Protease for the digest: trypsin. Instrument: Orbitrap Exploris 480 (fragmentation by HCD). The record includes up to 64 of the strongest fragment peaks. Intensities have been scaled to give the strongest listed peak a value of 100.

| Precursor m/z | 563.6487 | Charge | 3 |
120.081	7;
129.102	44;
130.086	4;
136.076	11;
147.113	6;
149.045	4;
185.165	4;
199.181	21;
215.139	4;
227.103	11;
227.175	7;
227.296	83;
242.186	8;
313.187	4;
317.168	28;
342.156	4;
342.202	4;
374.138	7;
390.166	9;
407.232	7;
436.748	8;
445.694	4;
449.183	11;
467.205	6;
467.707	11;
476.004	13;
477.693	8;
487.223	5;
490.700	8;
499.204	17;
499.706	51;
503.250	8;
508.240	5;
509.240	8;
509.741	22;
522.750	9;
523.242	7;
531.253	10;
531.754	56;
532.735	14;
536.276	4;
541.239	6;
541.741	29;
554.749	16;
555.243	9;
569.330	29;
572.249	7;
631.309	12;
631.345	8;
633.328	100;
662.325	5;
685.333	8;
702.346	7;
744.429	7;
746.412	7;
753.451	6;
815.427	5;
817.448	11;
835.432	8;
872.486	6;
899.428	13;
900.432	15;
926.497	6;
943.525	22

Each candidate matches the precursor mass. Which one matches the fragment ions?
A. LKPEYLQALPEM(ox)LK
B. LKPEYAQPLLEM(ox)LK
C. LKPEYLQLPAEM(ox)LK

Select A (LKPEYLQALPEM(ox)LK). Matching b and y ions: 13 for A, 5 for B and 9 for C.

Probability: 99%
Labelled peaks:
  129.102 y1-H2O
  130.086 y1-NH3
  136.076 imm Y
  147.113 y1
  242.186 b2
  313.187 internal-LQA
  317.168 y5(2+)
  374.138 internal-PEM(ox)
  390.166 internal-PEY
  407.232 y3
  436.748 b7(2+)
  487.223 internal-LPEM(ox)
  503.250 internal-PEYL
  536.276 y4
  569.330 y5-CH4SO
  631.309 internal-PEYLQ
  631.345 b5
  633.328 y5
  702.346 internal-PEYLQA
  744.429 b6
  746.412 y6
  753.451 y7-CH4SO
  817.448 y7
  872.486 b7
  926.497 b8-NH3
  943.525 b8